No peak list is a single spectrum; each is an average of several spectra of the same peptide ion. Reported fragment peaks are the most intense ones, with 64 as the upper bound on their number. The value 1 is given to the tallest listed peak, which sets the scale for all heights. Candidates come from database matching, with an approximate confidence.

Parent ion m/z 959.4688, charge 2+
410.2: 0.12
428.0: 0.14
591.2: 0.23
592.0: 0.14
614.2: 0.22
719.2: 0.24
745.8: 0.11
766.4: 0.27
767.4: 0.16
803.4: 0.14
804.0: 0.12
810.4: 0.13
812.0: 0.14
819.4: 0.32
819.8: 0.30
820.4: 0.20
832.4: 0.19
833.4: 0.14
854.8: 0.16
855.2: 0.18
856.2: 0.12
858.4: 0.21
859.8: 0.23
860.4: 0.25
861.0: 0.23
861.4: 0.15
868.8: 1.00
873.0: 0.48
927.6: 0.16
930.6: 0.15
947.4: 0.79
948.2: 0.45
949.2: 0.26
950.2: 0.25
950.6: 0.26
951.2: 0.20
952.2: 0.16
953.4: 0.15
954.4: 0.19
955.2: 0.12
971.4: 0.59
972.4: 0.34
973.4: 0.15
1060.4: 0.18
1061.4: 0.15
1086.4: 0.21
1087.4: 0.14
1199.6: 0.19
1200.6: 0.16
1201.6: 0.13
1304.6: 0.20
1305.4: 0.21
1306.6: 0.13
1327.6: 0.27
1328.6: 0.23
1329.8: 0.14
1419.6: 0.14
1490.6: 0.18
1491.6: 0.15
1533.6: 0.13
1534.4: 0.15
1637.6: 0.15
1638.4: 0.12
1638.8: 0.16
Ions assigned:
  428.0 y3
  591.2 y4
  614.2 b6
  719.2 y5
  832.4 y6
  858.4 b8
  947.4 y7
  950.6 p-H2O 2+
  954.4 b9-NH3
  971.4 b9
  972.4 b9 iso1
  1060.4 y8
  1061.4 y8 iso1
  1086.4 b10
  1087.4 b10 iso1
  1199.6 b11
  1200.6 b11 iso1
  1304.6 y10
  1305.4 y10 iso1
  1327.6 b12
  1328.6 b12 iso1
  1419.6 y11
  1490.6 b13
  1491.6 b13 iso1
  1533.6 y12
  1534.4 y12 iso1
  1637.6 b14
  1638.4 b14 iso1
Peptide: VTAINDPFIDLQYM(+15.99)VY (confidence 99%)
Modifications: oxidation on M14 | Molecular formula: C89H132N18O27S | Share of listed intensity explained: 45% | Backbone bonds with an ion: 10 of 15 | Protein: Glyceraldehyde-3-phosphate dehydrogenase 2 (gapdh-2, Q5MJ86) | Residues: 29-44 | Protein's organism: Danio rerio | Stretches of unproven order: V1-I4, P7-F8, V15-Y16

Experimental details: This one is from Danio rerio. Fragmentation was done with CID. Fragment masses are of low resolution, good to about 0.5 m/z.